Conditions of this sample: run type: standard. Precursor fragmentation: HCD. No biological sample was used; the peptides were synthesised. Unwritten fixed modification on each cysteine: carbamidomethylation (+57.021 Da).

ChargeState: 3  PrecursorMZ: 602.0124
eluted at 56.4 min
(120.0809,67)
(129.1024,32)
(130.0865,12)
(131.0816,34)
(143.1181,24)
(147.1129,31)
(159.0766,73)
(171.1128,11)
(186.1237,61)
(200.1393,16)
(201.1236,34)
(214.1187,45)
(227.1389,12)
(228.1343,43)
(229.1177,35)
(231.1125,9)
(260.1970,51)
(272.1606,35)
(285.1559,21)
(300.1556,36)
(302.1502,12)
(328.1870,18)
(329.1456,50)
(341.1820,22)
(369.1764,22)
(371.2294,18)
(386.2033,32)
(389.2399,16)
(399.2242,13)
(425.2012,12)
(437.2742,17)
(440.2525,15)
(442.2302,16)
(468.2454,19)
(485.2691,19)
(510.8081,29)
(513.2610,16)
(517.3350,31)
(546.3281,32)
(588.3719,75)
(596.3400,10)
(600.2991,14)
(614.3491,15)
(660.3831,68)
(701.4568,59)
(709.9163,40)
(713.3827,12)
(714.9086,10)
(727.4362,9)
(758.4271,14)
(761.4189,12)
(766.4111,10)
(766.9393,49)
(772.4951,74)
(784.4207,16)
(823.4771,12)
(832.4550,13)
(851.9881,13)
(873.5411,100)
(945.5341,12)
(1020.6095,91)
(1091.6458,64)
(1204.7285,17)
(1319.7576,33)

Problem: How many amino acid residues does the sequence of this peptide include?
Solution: A total of 17 residues.

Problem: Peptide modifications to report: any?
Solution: No reportable modification.

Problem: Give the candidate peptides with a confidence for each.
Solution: TGLNVDLAFTAIAKELK - 99%

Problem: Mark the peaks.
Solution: {"873.5411": "y8", "1020.6095": "y9", "588.3719": "y5", "772.4951": "y7", "159.0766": "b2", "660.3831": "y12++", "120.0809": "imm(F)", "1091.6458": "y10", "186.1237": "int NV-CO", "701.4568": "y6", "260.1970": "y2", "329.1456": "int NVD", "766.9393": "y14++", "214.1187": "int NV", "228.1343": "int LN", "709.9163": "y13++", "300.1556": "int DLA", "229.1177": "int DL", "272.1606": "b3", "131.0816": "a2", "201.1236": "int DL-CO", "1319.7576": "y12", "546.3281": "y10++", "386.2033": "b4", "129.1024": "y1-H2O", "147.1129": "y1", "517.3350": "y4", "510.8081": "y9++", "143.1181": "int GL-CO", "369.1764": "b4-NH3", "285.1559": "int GLN", "485.2691": "b5", "468.2454": "b5-NH3", "328.1870": "int VDL", "371.2294": "y3-H2O", "1204.7285": "y11", "437.2742": "y8++", "389.2399": "y3", "784.4207": "b8", "442.2302": "int LNVD", "200.1393": "int AK", "600.2991": "b6", "758.4271": "y14-NH3++", "851.9881": "y16++", "399.2242": "int VDLA", "130.0865": "y1-NH3", "823.4771": "y15++", "713.3827": "b7", "171.1128": "int GL", "766.4111": "b8-H2O", "596.3400": "precursor-NH3+++"}

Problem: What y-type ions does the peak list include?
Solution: y1, y2, y3, y4, y5, y6, y7, y8, y9, y10, y11, y12, y13, y14, y15 and y16.